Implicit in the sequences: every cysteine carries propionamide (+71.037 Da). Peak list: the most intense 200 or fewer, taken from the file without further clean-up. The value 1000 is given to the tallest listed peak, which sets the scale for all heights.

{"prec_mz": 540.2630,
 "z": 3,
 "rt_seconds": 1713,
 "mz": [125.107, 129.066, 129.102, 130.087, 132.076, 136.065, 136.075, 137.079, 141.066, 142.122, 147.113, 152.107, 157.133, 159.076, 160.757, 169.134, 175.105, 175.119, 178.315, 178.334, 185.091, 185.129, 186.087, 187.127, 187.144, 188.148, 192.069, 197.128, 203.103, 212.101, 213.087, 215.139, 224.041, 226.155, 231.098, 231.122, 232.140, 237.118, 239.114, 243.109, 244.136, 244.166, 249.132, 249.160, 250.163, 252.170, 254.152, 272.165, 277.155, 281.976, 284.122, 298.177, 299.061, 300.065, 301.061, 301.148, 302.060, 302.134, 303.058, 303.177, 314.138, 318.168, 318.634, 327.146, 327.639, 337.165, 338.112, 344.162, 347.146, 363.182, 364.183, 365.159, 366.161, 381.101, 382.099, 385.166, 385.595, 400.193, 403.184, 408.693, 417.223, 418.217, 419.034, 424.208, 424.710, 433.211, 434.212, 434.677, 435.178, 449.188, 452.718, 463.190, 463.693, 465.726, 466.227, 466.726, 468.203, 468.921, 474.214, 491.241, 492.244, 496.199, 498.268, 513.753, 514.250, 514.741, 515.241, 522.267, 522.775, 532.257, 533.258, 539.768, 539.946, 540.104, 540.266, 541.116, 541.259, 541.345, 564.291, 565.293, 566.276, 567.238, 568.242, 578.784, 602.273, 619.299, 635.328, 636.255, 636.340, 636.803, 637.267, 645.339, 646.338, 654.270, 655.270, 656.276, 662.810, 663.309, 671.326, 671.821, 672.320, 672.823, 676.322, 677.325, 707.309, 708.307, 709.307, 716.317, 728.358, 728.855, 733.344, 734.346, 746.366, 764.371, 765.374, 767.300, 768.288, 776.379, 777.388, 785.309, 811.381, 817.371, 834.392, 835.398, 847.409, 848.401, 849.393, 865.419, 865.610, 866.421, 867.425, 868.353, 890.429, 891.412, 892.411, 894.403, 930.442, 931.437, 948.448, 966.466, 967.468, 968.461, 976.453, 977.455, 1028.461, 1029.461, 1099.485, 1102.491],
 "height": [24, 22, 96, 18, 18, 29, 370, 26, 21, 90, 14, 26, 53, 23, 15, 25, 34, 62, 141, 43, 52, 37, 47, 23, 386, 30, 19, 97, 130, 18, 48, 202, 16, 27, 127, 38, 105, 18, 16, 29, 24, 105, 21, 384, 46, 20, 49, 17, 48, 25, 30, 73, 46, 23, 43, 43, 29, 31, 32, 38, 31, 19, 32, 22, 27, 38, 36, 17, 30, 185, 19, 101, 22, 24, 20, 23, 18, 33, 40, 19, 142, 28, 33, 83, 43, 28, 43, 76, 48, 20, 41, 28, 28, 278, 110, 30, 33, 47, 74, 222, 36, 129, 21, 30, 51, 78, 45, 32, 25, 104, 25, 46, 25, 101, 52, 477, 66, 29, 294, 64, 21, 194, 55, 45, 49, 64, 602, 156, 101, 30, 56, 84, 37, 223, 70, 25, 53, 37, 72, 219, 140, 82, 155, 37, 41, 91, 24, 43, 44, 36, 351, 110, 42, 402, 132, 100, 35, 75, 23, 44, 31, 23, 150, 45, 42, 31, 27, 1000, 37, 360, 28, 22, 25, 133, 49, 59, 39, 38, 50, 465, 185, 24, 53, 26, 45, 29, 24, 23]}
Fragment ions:
- y1, 147.113
- y2, 244.166
- y3, 418.217
- y5, 532.257
- y6, 645.339
- y7, 776.379
- y8, 891.412
- y9, 1028.461
- y9(2+), 514.741
- y10(2+), 578.784
- y12(2+), 671.821
- y13(2+), 728.358
- b2, 277.155
- y1-H2O, 129.102
- y1-NH3, 130.087
- y2-H2O, 226.155
- y12-H2O(2+), 662.810
- a2, 249.160
- precursor(3+), 540.266
- Imm-Y, 136.075
- Imm-Y M+1, 137.079
- a2 M+1, 250.163
- y9(2+) M+1, 515.241
- y5 M+1, 533.258
- y6 M+1, 646.338
- y12-H2O(2+) M+1, 663.309
- y12(2+) M+1, 672.320
- y12(2+) M+2, 672.823
- y13(2+) M+1, 728.855
- y7 M+1, 777.388
- y8 M+1, 892.411
- y9 M+1, 1029.461
Call: YIADKHN(+0.98)MLGGCPK
ID confidence: highly likely
Modifications: deamidation on N7 | Formula: C70H111N19O21S2 | Calculated monoisotopic mass: 1617.7643 Da | Error: +1.7 ppm | Matched intensity: 17% | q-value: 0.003 | Residues whose order the peaks leave open: A3-D4

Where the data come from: The study asks how the meiotic recombinase DMC1 of Arabidopsis is ubiquitinated and degraded. Recombinant DMC1 expressed in and purified from E. coli was ubiquitinated in vitro and analysed by LC-MS/MS to map ubiquitinated lysines. Sample conditions: organism: Arabidopsis thaliana; material: recombinant DMC1 protein purified from Escherichia coli; treatment: in vitro ubiquitination assay. Digestion of the proteins employed trypsin. Acquired on Orbitrap Fusion Lumos.